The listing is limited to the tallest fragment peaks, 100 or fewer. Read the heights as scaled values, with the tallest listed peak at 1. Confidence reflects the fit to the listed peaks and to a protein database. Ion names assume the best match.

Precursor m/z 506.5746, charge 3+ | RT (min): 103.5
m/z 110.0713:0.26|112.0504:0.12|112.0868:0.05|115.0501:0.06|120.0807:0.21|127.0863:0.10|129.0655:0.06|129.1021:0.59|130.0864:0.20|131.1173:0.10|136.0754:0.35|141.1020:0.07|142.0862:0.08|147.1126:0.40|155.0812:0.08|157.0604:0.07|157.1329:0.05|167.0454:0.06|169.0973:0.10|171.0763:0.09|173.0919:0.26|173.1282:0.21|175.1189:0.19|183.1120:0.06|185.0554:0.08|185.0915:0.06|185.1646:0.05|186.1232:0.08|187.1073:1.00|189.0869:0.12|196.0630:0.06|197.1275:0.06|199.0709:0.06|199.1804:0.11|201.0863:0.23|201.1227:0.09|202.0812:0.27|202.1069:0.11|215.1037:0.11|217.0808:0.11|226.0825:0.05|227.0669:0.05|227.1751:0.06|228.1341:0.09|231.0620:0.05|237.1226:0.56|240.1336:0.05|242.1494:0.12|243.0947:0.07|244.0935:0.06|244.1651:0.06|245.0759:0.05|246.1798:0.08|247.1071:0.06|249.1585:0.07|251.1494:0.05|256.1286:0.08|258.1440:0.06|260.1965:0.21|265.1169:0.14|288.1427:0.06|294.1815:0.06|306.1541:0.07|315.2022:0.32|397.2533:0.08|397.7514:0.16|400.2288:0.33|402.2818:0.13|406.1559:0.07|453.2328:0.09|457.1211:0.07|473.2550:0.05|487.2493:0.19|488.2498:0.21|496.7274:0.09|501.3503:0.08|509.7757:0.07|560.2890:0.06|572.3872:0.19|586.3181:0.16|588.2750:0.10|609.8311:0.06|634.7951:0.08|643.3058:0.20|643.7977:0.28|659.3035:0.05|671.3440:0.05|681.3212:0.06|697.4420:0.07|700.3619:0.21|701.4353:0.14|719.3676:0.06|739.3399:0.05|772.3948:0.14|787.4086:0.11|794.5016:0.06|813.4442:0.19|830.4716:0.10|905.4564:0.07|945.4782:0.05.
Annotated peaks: y1 +K at 147.1126, y2 +V at 246.1798, y3 +R at 402.2818, y4 +V at 501.3503, y5 +A at 572.3872, y6 +E at 701.4353, y7 +E at 830.4716, y8++ +D at 473.2550, y10++ +DD at 588.2750, b2 +DV at 215.1037, y1-H2O at 129.1021, y1-NH3 at 130.0864, y7-NH3 at 813.4442, y11-H2O++ at 643.3058, y11-NH3++ at 643.7977, a2 at 187.1073, imm. R-NH3 at 112.0868
Best candidate: DVQDDDEEAVRVK, probability 0.99
Modified residues: none | Backbone bonds with an ion: 10 of 12 | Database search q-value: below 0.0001 | Taxon: Danio rerio | Precursor neutral mass: 1516.702 Da
Probable second peptide in the scan: AELNVGDPAK [z=2] - b2 at 201.0863, y3 at 315.2022, y5 at 487.2493, y6 at 586.3181, y7 at 700.3619

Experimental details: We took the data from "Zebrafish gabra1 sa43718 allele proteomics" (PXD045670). The sample is from Danio rerio. Proteomics of whole brain homogenates from zebrafish larvae carrying the gabra1 sa43718 nonsense allele compared with wildtype siblings. Pools of nine brains per genotype with two biological replicates were analysed to find proteins with abnormal expression after loss of gabra1 function. Conditions of this sample: material: whole brain homogenate. Cleaved with trypsin. Tandem mass spectra were obtained on Q Exactive.